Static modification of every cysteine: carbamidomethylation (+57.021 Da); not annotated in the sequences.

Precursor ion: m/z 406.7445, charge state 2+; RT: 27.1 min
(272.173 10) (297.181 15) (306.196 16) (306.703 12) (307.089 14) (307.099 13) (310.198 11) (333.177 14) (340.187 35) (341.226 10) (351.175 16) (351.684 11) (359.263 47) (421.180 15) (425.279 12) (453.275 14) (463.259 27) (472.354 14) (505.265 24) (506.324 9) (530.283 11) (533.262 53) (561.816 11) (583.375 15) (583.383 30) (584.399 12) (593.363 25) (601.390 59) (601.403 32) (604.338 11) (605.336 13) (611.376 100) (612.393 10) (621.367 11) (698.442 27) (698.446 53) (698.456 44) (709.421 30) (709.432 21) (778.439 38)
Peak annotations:
340.187 → PEI internal
359.263 → y3
472.354 → y4
583.383 → y5-H2O
601.390 → y5
698.446 → y6
Sequences that fit:
#1 NPEILVK: 0.90
Molecular formula: C37H65N9O11
Theoretical neutral mass: 811.4804 Da
Precursor error: -7.3 ppm
Explained intensity: 25%
Bond coverage: 4 of 6
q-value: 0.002
Organism: Chryseobacterium nematophagum
Measured neutral mass: 811.474 Da

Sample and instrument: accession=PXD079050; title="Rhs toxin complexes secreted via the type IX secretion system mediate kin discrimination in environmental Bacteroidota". Sample species: Chryseobacterium nematophagum. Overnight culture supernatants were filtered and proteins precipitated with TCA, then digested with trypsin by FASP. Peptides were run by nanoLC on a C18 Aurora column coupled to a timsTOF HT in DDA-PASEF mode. Recorded for this sample: material: culture supernatant (secreted proteins); time: overnight culture; extract: TCA precipitation. The proteins were cleaved with trypsin. Measurements were performed with timsTOF HT as the instrument.